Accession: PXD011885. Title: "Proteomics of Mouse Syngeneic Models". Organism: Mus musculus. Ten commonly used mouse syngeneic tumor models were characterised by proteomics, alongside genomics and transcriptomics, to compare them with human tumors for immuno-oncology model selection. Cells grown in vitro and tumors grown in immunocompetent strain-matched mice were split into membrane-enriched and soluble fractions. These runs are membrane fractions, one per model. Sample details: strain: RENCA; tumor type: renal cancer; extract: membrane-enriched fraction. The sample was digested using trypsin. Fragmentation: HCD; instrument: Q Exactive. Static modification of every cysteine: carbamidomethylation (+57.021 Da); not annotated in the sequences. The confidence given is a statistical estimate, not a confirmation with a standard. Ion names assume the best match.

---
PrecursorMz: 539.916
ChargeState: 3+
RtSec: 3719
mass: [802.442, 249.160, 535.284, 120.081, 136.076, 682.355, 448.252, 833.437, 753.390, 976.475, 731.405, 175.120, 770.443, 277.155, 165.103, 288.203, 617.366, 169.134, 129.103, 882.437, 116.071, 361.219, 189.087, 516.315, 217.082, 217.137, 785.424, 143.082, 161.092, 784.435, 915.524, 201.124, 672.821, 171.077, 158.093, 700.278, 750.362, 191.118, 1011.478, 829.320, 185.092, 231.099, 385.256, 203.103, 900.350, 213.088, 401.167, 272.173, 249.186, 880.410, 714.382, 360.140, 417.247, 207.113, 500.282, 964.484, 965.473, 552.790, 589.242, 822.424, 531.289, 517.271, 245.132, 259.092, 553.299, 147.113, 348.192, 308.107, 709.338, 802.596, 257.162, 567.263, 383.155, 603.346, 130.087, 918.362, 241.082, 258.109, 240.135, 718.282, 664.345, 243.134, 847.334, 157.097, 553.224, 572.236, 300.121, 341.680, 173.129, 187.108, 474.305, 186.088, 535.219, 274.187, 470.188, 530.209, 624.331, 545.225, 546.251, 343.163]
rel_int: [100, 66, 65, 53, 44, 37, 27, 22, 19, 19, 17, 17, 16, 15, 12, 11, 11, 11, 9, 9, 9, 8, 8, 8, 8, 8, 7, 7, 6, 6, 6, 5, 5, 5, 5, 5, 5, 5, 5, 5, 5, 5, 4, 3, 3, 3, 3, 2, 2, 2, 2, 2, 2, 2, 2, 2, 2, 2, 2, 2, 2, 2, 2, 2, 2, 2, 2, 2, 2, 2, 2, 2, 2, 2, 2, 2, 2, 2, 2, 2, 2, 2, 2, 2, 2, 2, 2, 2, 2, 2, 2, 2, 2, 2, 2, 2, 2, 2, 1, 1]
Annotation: y1 = 175.120; y2 = 274.187; y3 = 361.219; y4 = 448.252; y5 = 535.284; y6 = 682.355; y6²⁺ = 341.680; y7 = 753.390; y8 = 882.437; y9 = 1011.478; b2 = 189.087; y1-NH3 = 158.093; y2-NH3 = 257.162; y5-H2O = 517.271; y6-H2O = 664.345; b2-H2O = 171.077; b3-H2O = 258.109; b6-H2O = 589.242; b7-H2O = 718.282; b8-H2O = 847.334; b9-H2O = 918.362; a2 = 161.092; int. TEE = 360.140; immonium F = 120.081
Assignment: STSETTEEAFSSSVR
Match confidence: 99%
Alternatives: n/a
Modified residues: none | Chemical formula: C65H104N18O30 | Calculated monoisotopic mass: 1616.7166 Da | Explained intensity: 34% | Bonds covered: 10 of 14 | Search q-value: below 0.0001 | Taxon: Mus musculus | Measured neutral mass: 1616.726 Da | Order not shown by the fragments: S1-T2, S3-T6
Likely co-fragmented peptide: YIANTVELR (2+), giving b2 = 277.155; y2 = 288.203; b3 = 348.192; y3 = 417.247; y4 = 516.315; y5 = 617.366; y6 = 731.405; y7 = 802.442; y8 = 915.524